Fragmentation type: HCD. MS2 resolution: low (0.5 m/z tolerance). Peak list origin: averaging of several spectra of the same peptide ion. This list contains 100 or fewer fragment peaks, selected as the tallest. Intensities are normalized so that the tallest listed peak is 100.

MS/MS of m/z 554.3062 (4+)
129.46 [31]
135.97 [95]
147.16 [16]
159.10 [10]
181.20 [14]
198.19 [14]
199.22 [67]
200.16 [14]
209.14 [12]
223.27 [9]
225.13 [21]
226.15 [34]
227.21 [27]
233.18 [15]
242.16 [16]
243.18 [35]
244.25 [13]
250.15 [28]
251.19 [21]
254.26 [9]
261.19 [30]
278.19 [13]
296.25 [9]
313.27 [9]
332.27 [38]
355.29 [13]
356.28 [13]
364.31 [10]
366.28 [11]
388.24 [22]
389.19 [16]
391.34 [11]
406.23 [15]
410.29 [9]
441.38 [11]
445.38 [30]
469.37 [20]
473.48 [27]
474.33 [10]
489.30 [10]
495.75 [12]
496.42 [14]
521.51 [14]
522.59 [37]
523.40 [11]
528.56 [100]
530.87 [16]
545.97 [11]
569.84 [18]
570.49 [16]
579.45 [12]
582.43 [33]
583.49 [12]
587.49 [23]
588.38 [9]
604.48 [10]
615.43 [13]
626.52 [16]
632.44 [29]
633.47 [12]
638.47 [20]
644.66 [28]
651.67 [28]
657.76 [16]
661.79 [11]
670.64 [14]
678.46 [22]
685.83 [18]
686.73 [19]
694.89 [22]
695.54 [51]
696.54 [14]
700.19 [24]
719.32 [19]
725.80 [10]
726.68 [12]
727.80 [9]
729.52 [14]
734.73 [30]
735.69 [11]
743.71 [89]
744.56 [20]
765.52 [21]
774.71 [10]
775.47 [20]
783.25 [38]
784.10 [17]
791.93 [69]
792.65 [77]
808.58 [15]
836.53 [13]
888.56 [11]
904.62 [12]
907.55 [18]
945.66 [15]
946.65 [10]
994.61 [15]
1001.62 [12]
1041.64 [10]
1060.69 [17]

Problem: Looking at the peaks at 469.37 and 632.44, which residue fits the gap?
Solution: The gap is 163.07, which matches tyrosine (Y), residue mass 163.06.

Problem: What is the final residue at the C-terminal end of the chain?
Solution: Lysine (K).

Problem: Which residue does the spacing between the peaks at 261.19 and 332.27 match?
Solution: That is a gap of 71.08, so it matches alanine (A) (residue mass 71.04).

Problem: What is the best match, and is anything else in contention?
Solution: LLQNYPPTNIDHILHIANK, 0.99

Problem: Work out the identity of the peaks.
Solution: {"immonium Y": 135.97, "y1": 147.16, "a2": 199.22, "y2-H2O": 243.18, "y2": 261.19, "y3": 332.27, "b3": 355.29, "a4": 441.38, "y4": 445.38, "b4": 469.37, "b9²⁺": 521.51, "y14³⁺": 528.56, "y9²⁺": 530.87, "y5": 582.43, "y5 iso1": 583.49, "y10²⁺": 587.49, "a5": 604.48, "b5-NH3": 615.43, "b5": 632.44, "b5 iso1": 633.47, "y11²⁺": 644.66, "y6-NH3": 678.46, "y12²⁺ or b12-H2O²⁺": 694.89, "y6": 695.54, "y6 iso1": 696.54, "b6": 729.52, "y13²⁺": 743.71, "y14²⁺": 791.93, "y7": 808.58, "y8": 945.66, "y8 iso1": 946.65, "y17²⁺": 994.61, "b9": 1041.64, "y9": 1060.69}

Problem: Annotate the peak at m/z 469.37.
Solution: The ion at m/z 469.37 is b4, corresponding to the first 4 residues (LLQN), charge 1+.

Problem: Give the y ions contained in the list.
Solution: y1, y2, y3, y4, y5, y6, y7, y8, y9, y10, y11, y13, y14 and y17.